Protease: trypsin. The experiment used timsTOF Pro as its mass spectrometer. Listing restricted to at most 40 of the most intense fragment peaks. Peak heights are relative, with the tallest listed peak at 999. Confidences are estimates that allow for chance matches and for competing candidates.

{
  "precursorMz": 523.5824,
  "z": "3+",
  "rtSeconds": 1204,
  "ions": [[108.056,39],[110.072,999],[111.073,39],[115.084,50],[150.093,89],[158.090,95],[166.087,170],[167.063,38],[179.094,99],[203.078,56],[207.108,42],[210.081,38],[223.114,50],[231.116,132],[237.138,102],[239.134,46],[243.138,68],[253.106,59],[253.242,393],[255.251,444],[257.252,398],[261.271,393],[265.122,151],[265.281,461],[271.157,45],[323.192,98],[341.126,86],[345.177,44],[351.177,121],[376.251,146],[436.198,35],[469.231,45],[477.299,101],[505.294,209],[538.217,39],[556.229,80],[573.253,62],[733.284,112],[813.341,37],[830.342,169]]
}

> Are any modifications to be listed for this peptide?
Yes. Present: a TMTpro tag on the N-terminus, carbamidomethylation on C6 and carbamidomethylation on C9.

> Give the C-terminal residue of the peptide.
Residue: arginine (R).

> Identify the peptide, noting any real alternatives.
[TMTpro]-AEPHPC[Carbamidomethyl]HTC[Carbamidomethyl]R, confident

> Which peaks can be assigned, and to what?
110.072 → H immonium
158.090 → y1-NH3
376.251 → b1
436.198 → y3
477.299 → a2
505.294 → b2
556.229 → y4-NH3
573.253 → y4
733.284 → y5
830.342 → y6

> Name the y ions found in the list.
y3, y4, y5 and y6.

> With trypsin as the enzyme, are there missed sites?
No, none.